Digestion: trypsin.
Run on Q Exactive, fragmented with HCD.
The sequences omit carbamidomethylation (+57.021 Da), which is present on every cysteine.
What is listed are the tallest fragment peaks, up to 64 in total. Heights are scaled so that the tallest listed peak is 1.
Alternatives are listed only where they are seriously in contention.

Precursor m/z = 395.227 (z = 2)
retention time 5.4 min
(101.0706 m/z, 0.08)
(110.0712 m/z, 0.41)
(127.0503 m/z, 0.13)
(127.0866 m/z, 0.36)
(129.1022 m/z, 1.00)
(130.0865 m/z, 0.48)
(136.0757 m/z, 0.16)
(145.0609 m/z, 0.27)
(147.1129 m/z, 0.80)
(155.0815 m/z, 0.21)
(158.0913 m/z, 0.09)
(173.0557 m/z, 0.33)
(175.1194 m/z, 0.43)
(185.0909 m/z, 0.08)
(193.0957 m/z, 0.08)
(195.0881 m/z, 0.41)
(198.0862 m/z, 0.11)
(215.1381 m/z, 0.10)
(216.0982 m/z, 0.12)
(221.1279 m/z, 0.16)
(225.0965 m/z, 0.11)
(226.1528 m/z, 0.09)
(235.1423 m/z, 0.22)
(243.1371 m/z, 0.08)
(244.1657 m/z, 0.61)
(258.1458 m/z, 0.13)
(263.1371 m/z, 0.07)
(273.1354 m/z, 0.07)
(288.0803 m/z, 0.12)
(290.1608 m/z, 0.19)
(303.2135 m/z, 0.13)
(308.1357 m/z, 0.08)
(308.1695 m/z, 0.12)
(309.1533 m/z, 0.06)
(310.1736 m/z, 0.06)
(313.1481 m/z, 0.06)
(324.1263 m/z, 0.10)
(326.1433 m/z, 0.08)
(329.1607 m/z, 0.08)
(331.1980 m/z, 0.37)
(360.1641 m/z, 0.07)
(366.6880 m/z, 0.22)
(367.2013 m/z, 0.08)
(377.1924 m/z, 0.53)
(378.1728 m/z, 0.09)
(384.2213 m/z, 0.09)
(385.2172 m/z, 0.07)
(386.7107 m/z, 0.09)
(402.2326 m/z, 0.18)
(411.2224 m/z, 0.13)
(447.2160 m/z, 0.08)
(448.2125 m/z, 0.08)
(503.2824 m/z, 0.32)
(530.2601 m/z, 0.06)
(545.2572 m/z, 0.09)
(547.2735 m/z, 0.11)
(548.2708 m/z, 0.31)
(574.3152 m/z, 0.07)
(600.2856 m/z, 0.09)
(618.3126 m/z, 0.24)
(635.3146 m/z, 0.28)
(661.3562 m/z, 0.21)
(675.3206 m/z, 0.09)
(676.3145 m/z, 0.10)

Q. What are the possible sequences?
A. KLTGGADK
Posterior probability: 98%
Close rivals: none

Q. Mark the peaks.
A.
147.1129,y1
447.2160,y5
548.2708,y6
661.3562,y7
129.1022,y1-H2O
130.0865,y1-NH3
530.2601,y6-H2O
386.7107,p-NH3^2+

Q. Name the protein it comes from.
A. Nuclear protein localization protein 4 homolog (NPLOC4, Q8TAT6, Homo sapiens), residues 170 to 177; it is shared, with other genes numbering 1.